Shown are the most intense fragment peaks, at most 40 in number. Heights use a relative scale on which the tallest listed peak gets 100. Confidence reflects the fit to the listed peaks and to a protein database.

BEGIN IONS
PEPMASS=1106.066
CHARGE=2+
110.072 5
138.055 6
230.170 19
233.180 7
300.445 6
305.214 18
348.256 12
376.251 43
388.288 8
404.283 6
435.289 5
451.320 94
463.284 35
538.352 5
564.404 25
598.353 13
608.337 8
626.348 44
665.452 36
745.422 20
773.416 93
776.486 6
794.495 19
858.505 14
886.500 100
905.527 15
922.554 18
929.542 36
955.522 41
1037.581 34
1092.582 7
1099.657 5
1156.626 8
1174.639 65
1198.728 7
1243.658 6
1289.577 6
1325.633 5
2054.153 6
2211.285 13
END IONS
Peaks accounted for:
- 451.320: y1
- 564.404: y2
- 665.452: y3
- 794.495: y4
- 922.554: y5
- 1037.581: y6
- 1174.639: y7
- 1325.633: y8
- 376.251: b1
- 463.284: b2
- 626.348: b3
- 773.416: b4
- 886.500: b5
- 1289.577: b8
- 776.486: y4-H2O
- 905.527: y5-NH3
- 1156.626: y7-H2O
- 608.337: b3-H2O
- 348.256: a1
- 435.289: a2
- 598.353: a3
- 745.422: a4
- 858.505: a5
- 110.072: H immonium
- 305.214: cleaved tag
Matches:
* (+304.21)-ASYFIC(+47.98)HDQETIK(+304.21), highly likely
Mods: a TMTpro tag on the N-terminus, trioxidation on C6 and a TMTpro tag on K13; Elemental formula: C85[13C]14H153N19[15N]4O31S; Share of listed intensity explained: 81%; Backbone bonds with an ion: 12 of 12; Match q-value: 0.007; Protein: Phosphopentomutase (PGM2, Q96G03); Protein positions: 479-491; Taxon: Homo sapiens; Neutral mass: 2210.117 Da

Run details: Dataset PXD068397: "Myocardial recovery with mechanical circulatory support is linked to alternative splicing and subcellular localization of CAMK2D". Species of origin: Homo sapiens. Proteolysis: trypsin. Source instrument: Q Exactive HF-X. The software merged each recognised isotope cluster into one peak at charge 1.